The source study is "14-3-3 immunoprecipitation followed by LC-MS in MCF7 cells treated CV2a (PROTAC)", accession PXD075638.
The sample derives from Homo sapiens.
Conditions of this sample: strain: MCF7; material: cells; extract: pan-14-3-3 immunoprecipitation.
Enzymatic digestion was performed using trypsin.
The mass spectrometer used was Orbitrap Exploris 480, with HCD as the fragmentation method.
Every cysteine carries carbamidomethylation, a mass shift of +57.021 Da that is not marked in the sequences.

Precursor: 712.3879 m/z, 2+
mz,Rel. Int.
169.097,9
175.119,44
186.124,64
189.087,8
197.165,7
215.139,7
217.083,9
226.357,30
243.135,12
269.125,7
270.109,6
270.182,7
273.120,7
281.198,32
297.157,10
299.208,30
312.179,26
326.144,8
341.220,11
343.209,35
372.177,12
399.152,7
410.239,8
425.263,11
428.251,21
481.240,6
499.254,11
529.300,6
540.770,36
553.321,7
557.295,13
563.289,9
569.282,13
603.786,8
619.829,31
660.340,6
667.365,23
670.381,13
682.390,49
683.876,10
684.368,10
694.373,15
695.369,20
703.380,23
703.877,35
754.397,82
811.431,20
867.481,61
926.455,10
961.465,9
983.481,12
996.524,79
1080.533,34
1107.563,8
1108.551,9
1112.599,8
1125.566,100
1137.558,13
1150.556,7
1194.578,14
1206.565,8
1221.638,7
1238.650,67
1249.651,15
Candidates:
* GKLEELSNQLHR | very strong, 99%
Mass error: +2.3 ppm
Backbone bonds with an ion: 11 of 11
Source protein: Unconventional myosin-Vc (MYO5C, Q9NQX4)
Neutral mass: 1422.761 Da
Fragment annotation: b2-NH3 (169.10), y1 (175.12), b2 (186.12), int(LE-CO) (215.14), int(LE) (243.14), b3-H2O (281.20), b3 (299.21), y2 (312.18), int(LEE) (372.18), b4-H2O (410.24), y3 (425.26), b4 (428.25), a5 (529.30), y4 (553.32), b5 (557.30), y9^2 (563.29), y10^2 (619.83), y5 (667.37), b6 (670.38), y11^2 (683.88), p-H2O^2 (703.38), p-NH3^2 (703.88), y6 (754.40), y7 (867.48), y8 (996.52), y9-H2O (1107.56), b10 (1112.60), y9 (1125.57), y10 (1238.65), b11 (1249.65)